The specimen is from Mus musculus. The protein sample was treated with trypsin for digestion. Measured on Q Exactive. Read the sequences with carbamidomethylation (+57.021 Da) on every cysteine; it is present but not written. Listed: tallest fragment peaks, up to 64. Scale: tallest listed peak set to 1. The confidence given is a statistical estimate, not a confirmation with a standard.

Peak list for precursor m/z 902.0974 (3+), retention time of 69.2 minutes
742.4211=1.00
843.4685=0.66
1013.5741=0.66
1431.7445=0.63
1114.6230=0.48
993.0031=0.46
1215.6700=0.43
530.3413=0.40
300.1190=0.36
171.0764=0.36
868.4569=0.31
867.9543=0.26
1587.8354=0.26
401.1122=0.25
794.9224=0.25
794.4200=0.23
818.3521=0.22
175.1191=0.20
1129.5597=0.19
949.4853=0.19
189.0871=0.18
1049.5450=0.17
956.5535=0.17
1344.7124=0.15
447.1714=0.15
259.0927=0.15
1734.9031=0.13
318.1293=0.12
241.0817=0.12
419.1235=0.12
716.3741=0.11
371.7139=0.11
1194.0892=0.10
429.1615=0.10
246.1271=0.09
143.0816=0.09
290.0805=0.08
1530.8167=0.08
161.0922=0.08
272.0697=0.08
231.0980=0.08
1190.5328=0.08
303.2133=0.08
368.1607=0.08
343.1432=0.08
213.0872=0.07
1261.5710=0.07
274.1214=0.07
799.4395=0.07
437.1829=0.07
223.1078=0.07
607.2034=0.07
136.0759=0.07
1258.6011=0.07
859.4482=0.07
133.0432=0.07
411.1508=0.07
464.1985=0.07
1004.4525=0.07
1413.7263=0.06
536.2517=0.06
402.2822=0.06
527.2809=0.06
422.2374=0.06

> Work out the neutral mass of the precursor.
Neutral mass: 2703.270 Da; formula: (m/z − 1.00728) × 3.

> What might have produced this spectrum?
STEECLSYFGVSETTGLTPDQVKR
Estimated confidence: very strong, 99%
Other candidates: none close

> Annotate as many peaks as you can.
* 742.4211 = y6
* 843.4685 = y7
* 1013.5741 = y9
* 1431.7445 = y13
* 1114.6230 = y10
* 993.0031 = y18^2
* 1215.6700 = y11
* 530.3413 = y4
* 300.1190 = b3-H2O
* 171.0764 = b2-H2O
* 868.4569 = y16^2 iso1
* 867.9543 = y16^2
* 1587.8354 = y15
* 401.1122 = EEC-H2O internal
* 794.9224 = y15^2 iso1
* 794.4200 = y15^2
* 175.1191 = y1
* 1129.5597 = y20^2
* 949.4853 = y17^2
* 189.0871 = b2
* 1049.5450 = y19^2
* 956.5535 = y8
* 1344.7124 = y12
* 447.1714 = b4
* 259.0927 = EE internal
* 1734.9031 = y16
* 318.1293 = b3
* 241.0817 = EE-H2O internal
* 419.1235 = EEC internal
* 716.3741 = y13^2
* 371.7139 = y6^2
* 1194.0892 = y21^2
* 429.1615 = b4-H2O
* 246.1271 = CL-CO internal
* 290.0805 = EC internal
* 1530.8167 = y14
* 161.0922 = a2
* 272.0697 = EC-H2O internal
* 231.0980 = TE internal
* 303.2133 = y2
* 368.1607 = YFG internal
* 213.0872 = PD internal
* 274.1214 = CL internal
* 607.2034 = b5
* 136.0759 = Y immonium
* 1258.6011 = y22^2
* 859.4482 = y16-NH3^2
* 133.0432 = C(cam) immonium
* 1413.7263 = y13-H2O
* 402.2822 = y3
* 422.2374 = y7^2

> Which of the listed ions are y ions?
y1, y2, y3, y4, y6, y7, y8, y9, y10, y11, y12, y13, y14, y15, y16, y17, y18, y19, y20, y21 and y22.

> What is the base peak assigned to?
The signal at m/z 742.4211 corresponds to y6, namely the last 6 residues (PDQVKR), charge 1+.

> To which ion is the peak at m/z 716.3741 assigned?
m/z 716.3741 represents y13^2, namely the last 13 residues (SETTGLTPDQVKR), charge 2+.

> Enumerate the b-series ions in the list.
b2, b3, b4 and b5.